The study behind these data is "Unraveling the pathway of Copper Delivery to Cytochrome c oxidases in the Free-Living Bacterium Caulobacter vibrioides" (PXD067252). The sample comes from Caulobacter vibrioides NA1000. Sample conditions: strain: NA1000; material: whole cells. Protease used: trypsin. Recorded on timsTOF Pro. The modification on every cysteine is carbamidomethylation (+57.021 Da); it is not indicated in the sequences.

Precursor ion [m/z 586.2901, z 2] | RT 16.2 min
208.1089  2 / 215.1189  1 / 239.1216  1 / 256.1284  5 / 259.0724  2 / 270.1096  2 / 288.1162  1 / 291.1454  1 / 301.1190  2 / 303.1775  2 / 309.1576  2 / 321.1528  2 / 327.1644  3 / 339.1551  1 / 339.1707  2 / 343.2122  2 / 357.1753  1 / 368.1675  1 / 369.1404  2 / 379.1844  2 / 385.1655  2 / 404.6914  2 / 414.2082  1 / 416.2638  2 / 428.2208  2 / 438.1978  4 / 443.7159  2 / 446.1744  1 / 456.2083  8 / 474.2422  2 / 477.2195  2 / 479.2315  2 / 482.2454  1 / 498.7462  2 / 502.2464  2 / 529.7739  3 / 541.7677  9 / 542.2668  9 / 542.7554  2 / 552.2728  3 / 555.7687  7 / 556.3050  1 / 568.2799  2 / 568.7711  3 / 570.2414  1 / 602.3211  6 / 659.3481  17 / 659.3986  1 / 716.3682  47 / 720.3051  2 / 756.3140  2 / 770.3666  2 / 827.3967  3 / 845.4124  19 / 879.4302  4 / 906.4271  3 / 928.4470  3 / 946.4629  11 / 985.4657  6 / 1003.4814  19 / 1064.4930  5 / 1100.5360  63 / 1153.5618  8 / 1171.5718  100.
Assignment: APGTEGGGELQR 99%
Monoisotopic mass: 1170.5629 Da | Precursor error: +2.3 ppm | Intensity explained: 80% | Cleavages seen: 9 of 11 | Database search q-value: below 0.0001 | Organism: Caulobacter vibrioides | Measured neutral mass: 1170.566 Da | Residues the ladder does not order: G8-E9, Q11-R12
Ion assignments:
208.1089  2 <b3-H2O> / 215.1189  1 <?> / 239.1216  1 <?> / 256.1284  5 <internal PGT> / 259.0724  2 <?> / 270.1096  2 <?> / 288.1162  1 <?> / 291.1454  1 <?> / 301.1190  2 <?> / 303.1775  2 <y2> / 309.1576  2 <b4-H2O> / 321.1528  2 <?> / 327.1644  3 <b4> / 339.1551  1 <?> / 339.1707  2 <?> / 343.2122  2 <?> / 357.1753  1 <internal GGEL> / 368.1675  1 <?> / 369.1404  2 <?> / 379.1844  2 <?> / 385.1655  2 <?> / 404.6914  2 <?> / 414.2082  1 <y8-H2O++> / 416.2638  2 <y3> / 428.2208  2 <?> / 438.1978  4 <b5-H2O> / 443.7159  2 <?> / 446.1744  1 <?> / 456.2083  8 <b5> / 474.2422  2 <?> / 477.2195  2 <?> / 479.2315  2 <?> / 482.2454  1 <?> / 498.7462  2 <?> / 502.2464  2 <y10++> / 529.7739  3 <?> / 541.7677  9 <y11-H2O++> / 542.2668  9 <y11-NH3++> / 542.7554  2 <?> / 552.2728  3 <?> / 555.7687  7 <?> / 556.3050  1 <?> / 568.2799  2 <?> / 568.7711  3 <?> / 570.2414  1 <?> / 602.3211  6 <y5> / 659.3481  17 <y6> / 659.3986  1 <?> / 716.3682  47 <y7> / 720.3051  2 <?> / 756.3140  2 <b9> / 770.3666  2 <?> / 827.3967  3 <y8-H2O> / 845.4124  19 <y8> / 879.4302  4 <?> / 906.4271  3 <?> / 928.4470  3 <y9-H2O> / 946.4629  11 <y9> / 985.4657  6 <y10-H2O> / 1003.4814  19 <y10> / 1064.4930  5 <?> / 1100.5360  63 <y11> / 1153.5618  8 <?> / 1171.5718  100 <precursor>.